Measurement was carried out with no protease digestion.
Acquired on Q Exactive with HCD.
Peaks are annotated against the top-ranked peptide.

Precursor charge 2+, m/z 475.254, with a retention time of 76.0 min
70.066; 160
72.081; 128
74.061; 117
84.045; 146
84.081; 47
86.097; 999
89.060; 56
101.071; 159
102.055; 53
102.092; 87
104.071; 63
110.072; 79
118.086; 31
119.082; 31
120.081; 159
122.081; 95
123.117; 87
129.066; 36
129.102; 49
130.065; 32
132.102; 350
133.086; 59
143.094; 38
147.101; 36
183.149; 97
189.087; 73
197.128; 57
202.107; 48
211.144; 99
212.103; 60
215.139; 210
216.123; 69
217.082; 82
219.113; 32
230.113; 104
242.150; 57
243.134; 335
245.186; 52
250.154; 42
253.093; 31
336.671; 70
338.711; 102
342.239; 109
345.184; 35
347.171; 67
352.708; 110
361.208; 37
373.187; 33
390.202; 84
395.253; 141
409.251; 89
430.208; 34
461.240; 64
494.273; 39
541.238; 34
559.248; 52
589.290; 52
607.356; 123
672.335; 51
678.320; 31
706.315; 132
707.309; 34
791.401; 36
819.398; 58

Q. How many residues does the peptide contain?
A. A total of 8 residues.

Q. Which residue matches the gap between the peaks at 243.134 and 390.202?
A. Delta = 147.068; match: phenylalanine (F) (residue mass 147.068).

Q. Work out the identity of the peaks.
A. [(74.061, "imm(T)"), (84.045, "imm(E-18)"), (86.097, "imm(L/I)"), (101.071, "imm(Q)"), (102.055, "imm(E)"), (120.081, "imm(F)"), (132.102, "y1"), (215.139, "a2"), (242.150, "y2-18"), (243.134, "b2"), (347.171, "int(FAQ)"), (361.208, "y3"), (390.202, "b3"), (461.240, "b4"), (672.335, "b6-18")]

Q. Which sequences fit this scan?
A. LEFAQTQL
Reliability: 95%

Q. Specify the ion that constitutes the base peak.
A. For m/z 86.097, the assignment is imm(L/I): the immonium ion of leucine or isoleucine.